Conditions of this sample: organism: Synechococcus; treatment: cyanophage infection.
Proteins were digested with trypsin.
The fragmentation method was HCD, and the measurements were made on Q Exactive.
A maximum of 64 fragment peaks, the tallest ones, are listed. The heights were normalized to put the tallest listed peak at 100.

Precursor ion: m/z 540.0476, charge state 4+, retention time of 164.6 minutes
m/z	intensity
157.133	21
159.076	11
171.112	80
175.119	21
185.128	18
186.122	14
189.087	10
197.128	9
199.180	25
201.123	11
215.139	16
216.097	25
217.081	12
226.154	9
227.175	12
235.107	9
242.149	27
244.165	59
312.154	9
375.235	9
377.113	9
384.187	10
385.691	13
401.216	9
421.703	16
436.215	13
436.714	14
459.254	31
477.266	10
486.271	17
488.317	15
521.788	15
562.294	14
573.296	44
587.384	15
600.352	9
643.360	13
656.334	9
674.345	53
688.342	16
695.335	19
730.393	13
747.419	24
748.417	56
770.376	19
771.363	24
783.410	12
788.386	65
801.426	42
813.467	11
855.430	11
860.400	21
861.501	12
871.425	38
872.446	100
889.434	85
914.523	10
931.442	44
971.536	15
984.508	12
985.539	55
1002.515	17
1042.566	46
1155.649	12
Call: AVAIMK[+57.0215]AASAALITNTNSQPK
Certainty: 55%
Alternatives: AVAIM[+57.0215]KAASAALITNTNSQPK 15%
The site of the modification is ambiguous.
Annotation, assuming the first:
- 157.133: internal AI-CO
- 159.076: internal AS
- 171.112: b2
- 185.128: internal AI
- 197.128: internal IT-H2O
- 199.180: internal LI-CO
- 215.139: internal IT
- 216.097: internal TN
- 226.154: y2-H2O
- 227.175: internal LI
- 242.149: b3
- 244.165: y2
- 385.691: y7-H2O^2+
- 436.215: y8-H2O^2+
- 436.714: y8-H2O^2+ isotope
- 459.254: y4
- 477.266: b10-H2O^2+
- 486.271: b5
- 521.788: b11^2+
- 573.296: y5
- 656.334: y6-H2O
- 674.345: y6
- 770.376: y7-H2O
- 771.363: y7-NH3
- 788.386: y7
- 813.467: b8
- 871.425: y8-H2O
- 889.434: y8
- 971.536: b10
- 984.508: y9-H2O
- 1002.515: y9
- 1042.566: b11
- 1155.649: b12